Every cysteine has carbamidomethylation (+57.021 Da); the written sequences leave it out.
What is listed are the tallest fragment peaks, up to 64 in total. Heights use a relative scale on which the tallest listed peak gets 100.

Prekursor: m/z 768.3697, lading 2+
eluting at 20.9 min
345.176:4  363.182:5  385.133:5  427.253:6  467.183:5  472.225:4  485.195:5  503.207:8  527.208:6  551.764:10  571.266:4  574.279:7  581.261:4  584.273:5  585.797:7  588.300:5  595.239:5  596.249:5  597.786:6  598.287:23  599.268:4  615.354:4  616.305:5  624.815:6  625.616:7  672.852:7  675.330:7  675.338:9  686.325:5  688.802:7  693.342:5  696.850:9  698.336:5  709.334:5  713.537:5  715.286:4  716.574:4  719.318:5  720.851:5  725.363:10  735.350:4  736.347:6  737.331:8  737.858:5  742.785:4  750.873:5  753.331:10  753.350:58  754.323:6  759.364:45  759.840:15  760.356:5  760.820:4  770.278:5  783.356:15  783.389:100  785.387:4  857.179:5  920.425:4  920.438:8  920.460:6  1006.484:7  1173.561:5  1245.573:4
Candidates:
* EGTTNLHPPPESEK	0.99
Theoretical neutral mass: 1534.7264 Da | Precursor mass error: -1.0 ppm | Bonds covered: 8 of 13 | Organism: Candidatus Lokiarchaeum | Observed mass: 1534.725 Da | Residues whose order the peaks leave open: E1-G2, P9-E11, S12-K14
Assigned peaks:
y3+	363.182
y6+	686.325
y7+	783.389
y8+	920.438
y10++	574.279
y11++	624.815
y12++	675.338
b5+	503.207
b6+	616.305
b7+	753.350
b11+	1173.561
y3-H2O+	345.176
y5-H2O+	571.266
b5-H2O+	485.195
b6-H2O+	598.287
b6-NH3+	599.268
b7-H2O+	735.350
a6+	588.300
precursor-H2O++	759.364

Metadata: Organism: Candidatus Lokiarchaeum ossiferum. Sample conditions: material: formaldehyde-crosslinked cell lysate; treatment: anti-Lokiactin antibody pull-down; extract: immunoprecipitation, on-bead digest. Digestion enzyme: trypsin. The data come from timsTOF HT.